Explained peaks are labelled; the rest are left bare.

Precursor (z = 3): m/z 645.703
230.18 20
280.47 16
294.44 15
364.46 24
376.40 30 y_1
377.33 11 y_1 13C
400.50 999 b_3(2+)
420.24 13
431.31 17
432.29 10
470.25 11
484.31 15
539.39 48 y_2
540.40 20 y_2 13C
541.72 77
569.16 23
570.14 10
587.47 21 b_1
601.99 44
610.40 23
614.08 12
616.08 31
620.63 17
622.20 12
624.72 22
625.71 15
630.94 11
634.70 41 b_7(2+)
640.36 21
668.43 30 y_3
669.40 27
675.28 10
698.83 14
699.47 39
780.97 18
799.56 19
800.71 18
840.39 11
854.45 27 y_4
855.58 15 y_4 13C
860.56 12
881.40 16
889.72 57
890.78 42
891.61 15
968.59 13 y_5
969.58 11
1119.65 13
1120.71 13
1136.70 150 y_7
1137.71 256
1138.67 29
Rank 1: (tmt)-K(tmt)PDPANWEYK(tmt)
Confidence: high, 99%
PTMs: a TMT 6/10/11-plex tag on the N-terminus, a TMT 6/10/11-plex tag on K1 and a TMT 6/10/11-plex tag on K10
Formula: C82[13C]12H142N17[15N]3O23
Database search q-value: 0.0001
Organism: Homo sapiens

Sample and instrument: The sample is from Homo sapiens. The sample: run type: fraction series; strain: Jurkat; material: cells; health: T-cell acute lymphoblastic leukemia cell line; time: 4 hours; tmt channels: vehicle (DMSO) x3, ALV1 1 µM, ALV2 1 µM; fraction: 21. Proteins were digested with trypsin. Acquired on Orbitrap Fusion Lumos with CID. Fragment m/z values are accurate only to about 0.5.